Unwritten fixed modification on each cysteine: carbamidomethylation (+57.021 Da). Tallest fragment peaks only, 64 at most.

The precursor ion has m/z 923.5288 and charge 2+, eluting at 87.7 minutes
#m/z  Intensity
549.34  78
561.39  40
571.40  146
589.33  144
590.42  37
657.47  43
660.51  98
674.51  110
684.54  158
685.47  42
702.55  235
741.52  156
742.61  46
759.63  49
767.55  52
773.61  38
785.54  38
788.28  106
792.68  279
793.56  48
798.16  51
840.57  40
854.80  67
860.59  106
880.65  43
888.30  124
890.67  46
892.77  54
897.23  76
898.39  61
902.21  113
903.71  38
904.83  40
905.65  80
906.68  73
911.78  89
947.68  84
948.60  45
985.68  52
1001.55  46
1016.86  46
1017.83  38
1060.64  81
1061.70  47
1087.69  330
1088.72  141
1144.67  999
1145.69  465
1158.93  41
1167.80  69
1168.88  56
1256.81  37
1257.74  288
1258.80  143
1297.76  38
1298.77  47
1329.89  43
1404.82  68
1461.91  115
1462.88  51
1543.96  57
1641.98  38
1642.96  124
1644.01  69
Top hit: TGLLGFIGPDNLVFVVGK
Est. probability: 99%
Modifications: none
Chemical formula: C88H140N20O23
Calculated mass: 1845.0400 Da
Error: +1.6 ppm
Explained intensity: 62%
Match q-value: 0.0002
Species: Mus musculus
Identified fragments:
* 1144.67 = y11+
* 1145.69 = y11+ iso1
* 1087.69 = y10+
* 1257.74 = y12+
* 702.55 = b7+
* 684.54 = b7-H2O+
* 741.52 = b8-H2O+
* 571.40 = b6-H2O+
* 589.33 = b6+
* 1258.80 = y12+ iso1
* 1088.72 = y10+ iso1
* 1642.96 = b16+
* 1461.91 = y14+
* 674.51 = a7+
* 788.28 = y15++
* 549.34 = y5+
* 1644.01 = b16+ iso1
* 1404.82 = y13+
* 1543.96 = b15+
* 1462.88 = y14+ iso1
* 742.61 = b8-H2O+ iso1
* 561.39 = a6+
* 1297.76 = b13+
* 590.42 = b6+ iso1

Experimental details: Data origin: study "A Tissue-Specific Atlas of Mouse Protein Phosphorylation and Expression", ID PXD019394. Source species: Mus musculus. Recorded for this sample: run type: fraction series; material: brain; extract: whole proteome, in-gel tryptic digest; fraction: 3. The digesting enzyme was trypsin. Fragmentation: CID; instrument: LTQ Orbitrap. Low-resolution MS/MS; allow 0.5 m/z on fragment masses.